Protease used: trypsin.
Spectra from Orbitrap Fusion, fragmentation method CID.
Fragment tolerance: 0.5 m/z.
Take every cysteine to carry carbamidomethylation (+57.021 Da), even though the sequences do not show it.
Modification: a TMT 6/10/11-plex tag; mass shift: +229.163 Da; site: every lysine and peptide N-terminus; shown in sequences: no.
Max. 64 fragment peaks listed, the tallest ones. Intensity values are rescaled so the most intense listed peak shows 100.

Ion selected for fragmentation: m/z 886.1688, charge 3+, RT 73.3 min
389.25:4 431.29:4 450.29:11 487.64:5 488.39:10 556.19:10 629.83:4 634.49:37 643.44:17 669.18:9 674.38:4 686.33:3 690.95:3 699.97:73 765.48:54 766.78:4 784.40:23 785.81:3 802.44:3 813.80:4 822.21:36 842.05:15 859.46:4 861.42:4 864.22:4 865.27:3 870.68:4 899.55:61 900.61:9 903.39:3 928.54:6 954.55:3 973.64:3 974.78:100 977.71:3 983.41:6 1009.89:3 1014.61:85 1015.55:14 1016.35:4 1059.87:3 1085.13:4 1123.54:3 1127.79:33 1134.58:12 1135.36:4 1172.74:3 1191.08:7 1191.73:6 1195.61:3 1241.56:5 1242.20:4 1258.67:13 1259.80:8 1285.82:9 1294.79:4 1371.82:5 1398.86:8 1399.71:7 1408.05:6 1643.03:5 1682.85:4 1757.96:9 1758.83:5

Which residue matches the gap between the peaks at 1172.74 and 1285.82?
The interval measures 113.08 and matches leucine or isoleucine (L/I), residue mass 113.08.

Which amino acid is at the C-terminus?
Residue: arginine (R).

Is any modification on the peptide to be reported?
No modification to report.

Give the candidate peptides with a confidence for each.
LYGIQGIPTLIMLDPQGEVITR, 99%

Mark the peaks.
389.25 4 y3
431.29 4 ?
450.29 11 y8^2
487.64 5 ?
488.39 10 y4
556.19 10 ?
629.83 4 y11^2
634.49 37 ?
643.44 17 b10^2
669.18 9 ?
674.38 4 y6
686.33 3 y12^2
690.95 3 b11-18^2
699.97 73 b11^2
765.48 54 b12^2
766.78 4 ?
784.40 23 y7-18 or y14-18^2
785.81 3 ?
802.44 3 y7
813.80 4 ?
822.21 36 b13^2
842.05 15 y15^2
859.46 4 ?
861.42 4 b6
864.22 4 ?
865.27 3 ?
870.68 4 b14-18^2
899.55 61 y8
900.61 9 y8 M+1
903.39 3 ?
928.54 6 ?
954.55 3 ?
973.64 3 ?
974.78 100 b7
977.71 3 ?
983.41 6 ?
1009.89 3 ?
1014.61 85 y9
1015.55 14 y9 M+1
1016.35 4 ?
1059.87 3 ?
1085.13 4 b18^2
1123.54 3 ?
1127.79 33 y10
1134.58 12 b19^2
1135.36 4 ?
1172.74 3 b9
1191.08 7 ?
1191.73 6 ?
1195.61 3 ?
1241.56 5 ?
1242.20 4 ?
1258.67 13 y11
1259.80 8 y11 M+1
1285.82 9 b10
1294.79 4 ?
1371.82 5 y12
1398.86 8 b11
1399.71 7 b11 M+1
1408.05 6 ?
1643.03 5 b13
1682.85 4 y15
1757.96 9 b14
1758.83 5 b14 M+1

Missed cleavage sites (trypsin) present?
No missed cleavages.

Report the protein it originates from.
Nucleoredoxin (NXN, Q6DKJ4), residues 269 to 290.

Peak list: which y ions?
y3, y4, y6, y7, y8, y9, y10, y11, y12 and y15.

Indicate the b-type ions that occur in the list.
b6, b7, b9, b10, b11, b12, b13, b14, b18 and b19.